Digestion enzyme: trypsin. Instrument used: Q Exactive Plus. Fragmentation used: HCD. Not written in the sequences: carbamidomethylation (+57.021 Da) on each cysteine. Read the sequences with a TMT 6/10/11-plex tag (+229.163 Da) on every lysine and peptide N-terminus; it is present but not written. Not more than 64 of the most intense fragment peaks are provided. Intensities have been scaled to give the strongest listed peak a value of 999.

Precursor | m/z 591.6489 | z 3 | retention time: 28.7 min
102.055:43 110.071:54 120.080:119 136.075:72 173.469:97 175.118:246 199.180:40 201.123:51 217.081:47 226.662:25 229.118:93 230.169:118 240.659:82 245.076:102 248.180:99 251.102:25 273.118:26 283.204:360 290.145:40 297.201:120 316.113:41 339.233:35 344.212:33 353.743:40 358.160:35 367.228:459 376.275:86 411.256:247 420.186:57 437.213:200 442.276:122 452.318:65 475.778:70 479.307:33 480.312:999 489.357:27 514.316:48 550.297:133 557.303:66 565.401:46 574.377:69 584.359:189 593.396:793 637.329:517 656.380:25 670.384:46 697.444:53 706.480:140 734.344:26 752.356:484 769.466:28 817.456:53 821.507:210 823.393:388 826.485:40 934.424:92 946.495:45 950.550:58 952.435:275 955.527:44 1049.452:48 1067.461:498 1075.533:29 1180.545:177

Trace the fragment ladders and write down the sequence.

Precursor: m/z 591.6489; charge: 3+; neutral mass: 1771.925 Da.

Beginning at water plus a proton (19.018), read the y ions from the C-terminus:
y1 175.118: +156.100 = R
y2 290.145: +115.027 = D
y3 437.213: +147.068 = F
y4 550.297: +113.084 = L/I
y5 637.329: +87.032 = S
y6 752.356: +115.027 = D
y7 823.393: +71.037 = A
y8 952.435: +129.042 = E
y9 1067.461: +115.026 = D
y10 1180.545: +113.084 = L/I
Interval from the last y ion to the full peptide (MH+): 592.39 = a gap, left open

b ions read from the N-terminal end; the starting point is a proton (1.007):
b1 367.228: +366.221 = H with the terminal +229.16
b2 480.312: +113.084 = L/I
b3 593.396: +113.084 = L/I
b4 706.480: +113.084 = L/I
b5 821.507: +115.027 = D
b6 950.550: +129.043 = E

The matching sequence is HLIIDEADSLFDR, which has a calculated mass of 1771.931 Da. Telling L from I takes more than these masses.

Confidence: 99%
Peak identities:
- y1+, 175.12
- y2+, 290.15
- y3+, 437.21
- y4+, 550.30
- y5+, 637.33
- y6+, 752.36
- y7+, 823.39
- y8+, 952.44
- y9+, 1067.46
- y10+, 1180.55
- b1+, 367.23
- b2+, 480.31
- b2++, 240.66
- b3+, 593.40
- b3++, 297.20
- b4+, 706.48
- b4++, 353.74
- b5+, 821.51
- b5++, 411.26
- b6+, 950.55
- b6++, 475.78
- y2-NH3+, 273.12
- y3-NH3+, 420.19
- y6-H2O+, 734.34
- y8-H2O+, 934.42
- y9-H2O+, 1049.45
- a1+, 339.23
- a2+, 452.32
- a3+, 565.40
- internal-SL, 201.12
- internal-DE-CO, 217.08
- internal-ID, 229.12
- internal-DE, 245.08
- internal-DEA, 316.11
- internal-IDE, 358.16
- imm E, 102.06
- imm H, 110.07
- imm F, 120.08
- whole tag, 230.17